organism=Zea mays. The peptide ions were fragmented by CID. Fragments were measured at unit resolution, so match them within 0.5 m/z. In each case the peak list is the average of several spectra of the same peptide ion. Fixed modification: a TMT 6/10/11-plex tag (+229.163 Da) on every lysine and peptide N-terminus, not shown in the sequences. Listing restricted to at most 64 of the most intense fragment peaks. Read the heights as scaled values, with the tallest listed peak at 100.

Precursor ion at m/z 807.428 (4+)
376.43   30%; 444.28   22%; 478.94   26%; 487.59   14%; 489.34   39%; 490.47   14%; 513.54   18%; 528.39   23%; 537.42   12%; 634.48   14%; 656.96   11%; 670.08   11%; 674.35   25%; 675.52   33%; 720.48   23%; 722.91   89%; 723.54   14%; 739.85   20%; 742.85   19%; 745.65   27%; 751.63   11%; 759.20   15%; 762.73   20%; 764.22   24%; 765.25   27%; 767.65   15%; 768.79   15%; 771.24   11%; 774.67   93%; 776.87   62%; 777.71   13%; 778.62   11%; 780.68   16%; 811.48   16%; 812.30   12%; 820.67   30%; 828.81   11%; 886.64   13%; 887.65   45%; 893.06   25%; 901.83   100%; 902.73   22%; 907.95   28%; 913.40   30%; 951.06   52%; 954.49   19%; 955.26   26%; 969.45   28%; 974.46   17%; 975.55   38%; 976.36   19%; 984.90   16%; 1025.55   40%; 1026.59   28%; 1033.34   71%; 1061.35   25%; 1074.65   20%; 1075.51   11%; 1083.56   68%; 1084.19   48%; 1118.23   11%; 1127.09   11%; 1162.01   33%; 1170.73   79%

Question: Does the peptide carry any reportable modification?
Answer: None.

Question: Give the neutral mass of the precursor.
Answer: M = (m/z − 1.00728) × 4 = 3225.683 Da.

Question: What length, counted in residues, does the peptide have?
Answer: Number of residues: 26.

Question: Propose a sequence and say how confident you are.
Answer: TIAVGDRLPDATLSYFDTSSPDGELK [0.99]

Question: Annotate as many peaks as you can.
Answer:
376.43  y1
444.28  b2 or y6^2
489.34  y2
490.47  y2 iso1
528.39  b8^2
634.48  b10^2
670.08  b11^2
675.52  y4
720.48  b12^2
776.87  b13^2
820.67  b14^2
887.65  y6
974.46  y7
975.55  b16^2
1033.34  b17^2
1083.56  b18^2
1127.09  b19^2
1170.73  b20^2

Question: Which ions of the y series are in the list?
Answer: y1, y2, y4, y6 and y7.

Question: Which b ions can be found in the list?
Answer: b8, b10, b11, b12, b13, b14, b16, b17, b18, b19 and b20.

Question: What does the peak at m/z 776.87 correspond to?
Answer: m/z 776.87 is labelled b13^2, which refers to the first 13 residues (TIAVGDRLPDATL), charge 2+.